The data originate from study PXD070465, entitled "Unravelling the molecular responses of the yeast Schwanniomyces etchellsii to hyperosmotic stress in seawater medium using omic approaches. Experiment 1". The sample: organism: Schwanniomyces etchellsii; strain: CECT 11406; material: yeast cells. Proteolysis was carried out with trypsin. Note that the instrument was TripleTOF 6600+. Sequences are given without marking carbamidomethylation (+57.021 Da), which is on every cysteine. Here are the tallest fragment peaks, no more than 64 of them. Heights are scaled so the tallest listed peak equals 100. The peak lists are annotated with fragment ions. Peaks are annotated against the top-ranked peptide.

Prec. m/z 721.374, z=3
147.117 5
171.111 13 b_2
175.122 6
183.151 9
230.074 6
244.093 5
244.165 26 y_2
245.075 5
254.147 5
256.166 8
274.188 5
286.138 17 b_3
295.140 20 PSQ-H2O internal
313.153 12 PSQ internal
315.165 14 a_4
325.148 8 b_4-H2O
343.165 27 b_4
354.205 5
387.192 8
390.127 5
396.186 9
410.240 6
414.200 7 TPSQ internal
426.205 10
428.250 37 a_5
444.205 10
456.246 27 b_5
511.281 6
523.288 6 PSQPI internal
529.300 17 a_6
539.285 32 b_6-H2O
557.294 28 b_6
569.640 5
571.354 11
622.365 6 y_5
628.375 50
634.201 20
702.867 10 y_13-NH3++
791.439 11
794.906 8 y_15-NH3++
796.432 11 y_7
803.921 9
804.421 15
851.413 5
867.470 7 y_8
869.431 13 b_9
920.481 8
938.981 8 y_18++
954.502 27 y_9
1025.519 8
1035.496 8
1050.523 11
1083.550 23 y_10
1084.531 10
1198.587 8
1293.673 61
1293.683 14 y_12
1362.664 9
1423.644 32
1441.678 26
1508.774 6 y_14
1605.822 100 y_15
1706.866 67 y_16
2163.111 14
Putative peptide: LGDGLTPSQPIESASSHIQPK [very strong]
Chemical formula: C93H152N26O33; Calculated monoisotopic mass: 2161.1015 Da; Matched intensity: 58%; Stretches of unproven order: L1-G2, S8-Q9, P10-I11, H17-Q19, P20-K21